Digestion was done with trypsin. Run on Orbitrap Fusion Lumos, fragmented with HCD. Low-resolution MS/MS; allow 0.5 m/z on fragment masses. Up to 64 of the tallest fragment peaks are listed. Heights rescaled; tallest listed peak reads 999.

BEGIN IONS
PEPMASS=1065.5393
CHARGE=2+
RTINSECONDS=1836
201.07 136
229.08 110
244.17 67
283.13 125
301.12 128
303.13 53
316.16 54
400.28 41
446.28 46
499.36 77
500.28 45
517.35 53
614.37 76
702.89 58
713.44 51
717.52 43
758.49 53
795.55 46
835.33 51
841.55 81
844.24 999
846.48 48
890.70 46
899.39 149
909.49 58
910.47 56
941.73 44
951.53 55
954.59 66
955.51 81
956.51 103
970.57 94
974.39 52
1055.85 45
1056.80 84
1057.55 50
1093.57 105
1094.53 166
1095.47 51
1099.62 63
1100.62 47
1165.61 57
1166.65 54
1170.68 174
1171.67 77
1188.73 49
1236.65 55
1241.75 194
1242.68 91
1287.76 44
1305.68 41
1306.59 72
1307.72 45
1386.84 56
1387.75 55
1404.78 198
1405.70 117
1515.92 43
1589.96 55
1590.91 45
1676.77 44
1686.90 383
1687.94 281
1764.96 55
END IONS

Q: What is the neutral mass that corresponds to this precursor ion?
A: Subtract 1.00728 from the m/z and multiply the result by 2: 2129.064 Da.

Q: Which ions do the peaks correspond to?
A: 201.07 -> a2+, 229.08 -> b2+, 244.17 -> y2+, 283.13 -> y3-H2O+, 301.12 -> y3+, 316.16 -> b3+, 400.28 -> y4+, 499.36 -> y5+, 614.37 -> y6+, 702.89 -> y13++, 713.44 -> y7+, 795.55 -> y15++, 841.55 -> y8+, 844.24 -> y16++, 951.53 -> y18++, 970.57 -> y9+, 1056.80 -> precursor-H2O++, 1099.62 -> y10+, 1100.62 -> y10+ iso1, 1170.68 -> y11+, 1171.67 -> y11+ iso1, 1241.75 -> y12+, 1242.68 -> y12+ iso1, 1386.84 -> y13-H2O+, 1404.78 -> y13+, 1405.70 -> y13+ iso1, 1515.92 -> y14-NH3+, 1589.96 -> y15+, 1590.91 -> y15+ iso1, 1686.90 -> y16+, 1687.94 -> y16+ iso1

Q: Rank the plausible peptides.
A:
1. DLSQPGQYAAEEKVDVVGPK (99%)

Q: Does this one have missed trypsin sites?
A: The chain stayed uncut after K13, which makes 1.

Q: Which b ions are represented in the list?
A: b2 and b3.

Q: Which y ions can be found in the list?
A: y2, y3, y4, y5, y6, y7, y8, y9, y10, y11, y12, y13, y15, y16 and y18.